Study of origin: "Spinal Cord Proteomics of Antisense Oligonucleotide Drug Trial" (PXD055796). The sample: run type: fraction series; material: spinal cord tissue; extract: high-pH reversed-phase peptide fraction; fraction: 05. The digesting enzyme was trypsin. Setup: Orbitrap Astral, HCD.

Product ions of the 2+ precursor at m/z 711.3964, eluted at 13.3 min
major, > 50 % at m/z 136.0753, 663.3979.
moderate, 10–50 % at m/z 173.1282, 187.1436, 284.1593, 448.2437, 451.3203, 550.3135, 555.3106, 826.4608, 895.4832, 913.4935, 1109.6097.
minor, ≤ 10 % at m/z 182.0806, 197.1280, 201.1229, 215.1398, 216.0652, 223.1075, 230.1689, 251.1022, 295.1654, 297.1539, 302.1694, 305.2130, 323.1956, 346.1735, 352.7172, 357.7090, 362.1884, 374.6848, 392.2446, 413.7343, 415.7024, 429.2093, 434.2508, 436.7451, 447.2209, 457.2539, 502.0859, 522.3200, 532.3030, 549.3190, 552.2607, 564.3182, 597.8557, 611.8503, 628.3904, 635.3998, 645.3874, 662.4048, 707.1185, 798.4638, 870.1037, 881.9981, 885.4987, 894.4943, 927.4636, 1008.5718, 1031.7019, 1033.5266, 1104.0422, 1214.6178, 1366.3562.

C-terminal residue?
Tyrosine, Y.

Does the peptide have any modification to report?
Yes, the peptide has a TMTpro tag on the N-terminus.

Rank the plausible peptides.
[+304.2071]-SGTLYSLTLY
ID confidence: 0.99

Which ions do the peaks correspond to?
  136.0753 imm Y
  173.1282 SL-CO internal
  182.0806 y1
  187.1436 TL-CO internal
  197.1280 TL-H2O internal
  201.1229 SL internal
  215.1398 TL internal
  223.1075 YS-CO internal
  251.1022 YS internal
  284.1593 SLT-H2O internal
  295.1654 y2
  302.1694 SLT internal
  305.2130 cleaved tag
  392.2446 b1
  522.3200 a3
  532.3030 b3-H2O
  550.3135 b3
  635.3998 a4
  645.3874 b4-H2O
  663.3979 b4
  798.4638 a5
  826.4608 b5
  885.4987 a6
  895.4832 b6-H2O
  913.4935 b6
  1008.5718 b7-H2O
  1109.6097 b8-H2O

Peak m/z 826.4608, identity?
What appears at m/z 826.4608 is b5, namely the first 5 residues (SGTLY), charge 1+.

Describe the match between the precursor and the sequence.
Calculation gives m/z 711.3960, hence an error of +0.6 ppm.

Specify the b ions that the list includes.
b1, b3, b4, b5 and b6.